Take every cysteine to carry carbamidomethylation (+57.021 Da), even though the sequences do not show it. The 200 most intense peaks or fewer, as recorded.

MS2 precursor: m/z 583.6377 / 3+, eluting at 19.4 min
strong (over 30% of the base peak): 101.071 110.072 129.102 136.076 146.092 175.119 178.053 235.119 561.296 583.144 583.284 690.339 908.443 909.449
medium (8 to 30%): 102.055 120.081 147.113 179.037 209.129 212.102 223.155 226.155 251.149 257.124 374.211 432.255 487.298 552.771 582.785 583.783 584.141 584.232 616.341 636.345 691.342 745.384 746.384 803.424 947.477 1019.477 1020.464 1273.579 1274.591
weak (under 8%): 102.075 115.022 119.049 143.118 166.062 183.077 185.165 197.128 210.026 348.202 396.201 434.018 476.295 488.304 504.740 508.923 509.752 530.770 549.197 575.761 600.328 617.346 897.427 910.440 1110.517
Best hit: KPHIYYGSLEEKER, 0.99
Mods: none
Molecular formula: C79H121N21O24
Theoretical neutral mass: 1747.8893 Da
Precursor mass error: +1.1 ppm
Backbone bonds with an ion: 8 of 13
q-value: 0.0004
Precursor neutral mass: 1747.891 Da
Fragment matches:
- 136.076: Y immonium
- 175.119: y1
- 110.072: H immonium
- 690.339: y5
- 561.296: y4
- 947.477: y8
- 226.155: b2
- 691.342: y5 M+1
- 209.129: b2-NH3
- 102.055: E immonium
- 432.255: y3
- 803.424: y6
- 348.202: int. PHI
- 476.295: b4

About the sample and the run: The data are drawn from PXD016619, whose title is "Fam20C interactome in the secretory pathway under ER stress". Source organism: Homo sapiens. The proteins were cleaved with trypsin. Instrument used: Q Exactive. Fragmentation used: HCD.